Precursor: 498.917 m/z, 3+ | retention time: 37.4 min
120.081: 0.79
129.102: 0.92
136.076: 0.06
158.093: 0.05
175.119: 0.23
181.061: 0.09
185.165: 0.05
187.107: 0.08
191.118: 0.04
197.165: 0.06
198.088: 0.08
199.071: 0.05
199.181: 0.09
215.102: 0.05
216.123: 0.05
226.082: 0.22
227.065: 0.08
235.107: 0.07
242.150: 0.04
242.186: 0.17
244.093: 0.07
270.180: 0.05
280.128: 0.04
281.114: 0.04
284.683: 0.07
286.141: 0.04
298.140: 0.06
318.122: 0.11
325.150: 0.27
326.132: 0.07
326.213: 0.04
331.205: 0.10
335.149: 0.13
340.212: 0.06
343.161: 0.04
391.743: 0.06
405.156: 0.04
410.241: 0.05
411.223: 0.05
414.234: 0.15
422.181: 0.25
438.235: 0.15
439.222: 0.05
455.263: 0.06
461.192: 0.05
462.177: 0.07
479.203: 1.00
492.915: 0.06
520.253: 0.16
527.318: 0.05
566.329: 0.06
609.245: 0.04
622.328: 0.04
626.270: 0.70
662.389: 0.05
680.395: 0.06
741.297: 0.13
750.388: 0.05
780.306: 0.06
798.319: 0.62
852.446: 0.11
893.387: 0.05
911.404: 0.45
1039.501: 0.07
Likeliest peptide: QDVLKLGDFGSC[Carbamidomethyl]R (99%)
Mods: carbamidomethylation on C12 | Theoretical neutral mass: 1493.7297 Da | Bond coverage: 11 of 12
Peak annotations:
Imm-F: 120.081
y1-NH3: 158.093
y1: 175.119
internal DV-CO: 187.107
internal DV: 215.102
b2-H2O: 226.082
b2-NH3: 227.065
internal LK: 242.186
b2: 244.093
internal LGD: 286.141
y2-NH3: 318.122
b3-H2O: 325.150
b3-NH3: 326.132
y2: 335.149
b6-H2O++: 340.212
b3: 343.161
y3-NH3: 405.156
internal KLGD: 414.234
y3: 422.181
b4-H2O: 438.235
b4-NH3: 439.222
y4-H2O: 461.192
y4-NH3: 462.177
y4: 479.203
parent-H2O+++: 492.915
y9++: 520.253
b5-H2O: 566.329
y5-NH3: 609.245
y5: 626.270
b6-NH3: 680.395
y6: 741.297
y7-H2O: 780.306
y7: 798.319
b8-NH3: 852.446
y8-H2O: 893.387
y8: 911.404
y9: 1039.501

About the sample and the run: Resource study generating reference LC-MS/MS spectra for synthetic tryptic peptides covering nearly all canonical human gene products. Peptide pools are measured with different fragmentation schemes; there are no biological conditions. Experimental condition: run type: standard. MS2 fragmentation method: HCD. The peptides are synthetic standards.